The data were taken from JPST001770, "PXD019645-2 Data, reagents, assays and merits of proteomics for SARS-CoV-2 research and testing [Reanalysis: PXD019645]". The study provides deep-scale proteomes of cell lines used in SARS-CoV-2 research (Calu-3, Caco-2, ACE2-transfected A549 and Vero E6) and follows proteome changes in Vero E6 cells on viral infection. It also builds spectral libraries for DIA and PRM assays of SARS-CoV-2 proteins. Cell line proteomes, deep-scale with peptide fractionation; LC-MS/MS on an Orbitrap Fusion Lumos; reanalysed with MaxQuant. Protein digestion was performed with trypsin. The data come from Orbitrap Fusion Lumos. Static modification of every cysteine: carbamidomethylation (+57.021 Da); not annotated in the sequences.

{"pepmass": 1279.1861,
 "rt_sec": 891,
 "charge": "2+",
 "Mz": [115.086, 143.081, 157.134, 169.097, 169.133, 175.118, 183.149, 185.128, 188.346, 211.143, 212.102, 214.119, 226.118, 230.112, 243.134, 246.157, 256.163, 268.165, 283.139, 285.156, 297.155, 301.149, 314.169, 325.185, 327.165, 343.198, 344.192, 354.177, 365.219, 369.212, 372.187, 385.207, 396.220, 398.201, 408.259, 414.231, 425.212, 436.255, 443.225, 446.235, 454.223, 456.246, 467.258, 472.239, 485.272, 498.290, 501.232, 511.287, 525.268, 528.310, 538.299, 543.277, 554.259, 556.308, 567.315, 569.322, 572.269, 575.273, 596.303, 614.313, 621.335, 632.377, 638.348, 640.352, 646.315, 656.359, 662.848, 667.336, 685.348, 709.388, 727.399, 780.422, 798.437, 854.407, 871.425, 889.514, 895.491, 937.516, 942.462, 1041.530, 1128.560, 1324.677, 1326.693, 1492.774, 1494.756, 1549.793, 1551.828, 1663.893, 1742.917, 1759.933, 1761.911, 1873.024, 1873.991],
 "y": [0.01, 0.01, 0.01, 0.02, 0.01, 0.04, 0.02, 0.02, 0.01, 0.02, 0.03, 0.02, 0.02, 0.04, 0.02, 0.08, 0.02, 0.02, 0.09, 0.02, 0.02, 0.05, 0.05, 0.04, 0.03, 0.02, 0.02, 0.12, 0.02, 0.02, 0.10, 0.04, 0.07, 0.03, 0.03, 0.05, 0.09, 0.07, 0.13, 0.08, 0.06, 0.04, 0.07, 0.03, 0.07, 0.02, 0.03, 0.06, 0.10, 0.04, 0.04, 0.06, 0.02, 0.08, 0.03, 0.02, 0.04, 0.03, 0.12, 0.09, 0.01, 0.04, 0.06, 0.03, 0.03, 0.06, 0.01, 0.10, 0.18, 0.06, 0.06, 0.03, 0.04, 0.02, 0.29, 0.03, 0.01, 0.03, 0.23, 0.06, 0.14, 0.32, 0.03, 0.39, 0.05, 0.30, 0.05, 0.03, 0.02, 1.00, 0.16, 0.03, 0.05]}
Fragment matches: {"175.118": "y1+ +R", "246.157": "y2+ +A", "446.235": "y4+ +AE", "575.273": "y5+ +E", "646.315": "y6+ +A", "871.425": "y8+ +PQ", "942.462": "y9+ +A", "1041.530": "y10+ +V", "1128.560": "y11+ +S", "1324.677": "y13+ +PV", "662.848": "y13++", "1492.774": "y15+ +PA", "1549.793": "y16+ +G", "1759.933": "y18+ +PL", "1873.024": "y19+ +L", "143.081": "b2+ +AA", "214.119": "b3+ +A", "301.149": "b4+ +S", "372.187": "b5+ +A", "443.225": "b6+ +A", "556.308": "b7+ +L", "685.348": "b8+ +E", "798.437": "b9+ +L", "895.491": "b10+ +P", "854.407": "y8-NH3+", "1742.917": "y18-NH3+", "283.139": "b4-H2O+", "354.177": "b5-H2O+", "425.212": "b6-H2O+", "538.299": "b7-H2O+", "667.336": "b8-H2O+", "780.422": "b9-H2O+", "115.086": "a2+", "344.192": "a5+", "528.310": "a7+", "157.134": "internal AL-CO", "169.097": "internal PA", "183.149": "internal LP-CO", "185.128": "internal AL", "211.143": "internal LP", "212.102": "internal AAS-H2O", "226.118": "internal PQ", "230.112": "internal AAS", "243.134": "internal LE", "256.163": "internal AAL", "268.165": "internal PLG", "297.155": "internal APQ", "314.169": "internal ALE", "343.198": "internal SAAL", "365.219": "internal PLGP", "385.207": "internal AALE", "396.220": "internal VAPQ", "436.255": "internal PLGPA"}
Candidates:
1. AAASAALELPLGPAPVSVAPQAEAEAR [99%]
Formula: C112H185N31O37
Precursor error: +1.1 ppm
Bonds covered: 21 of 26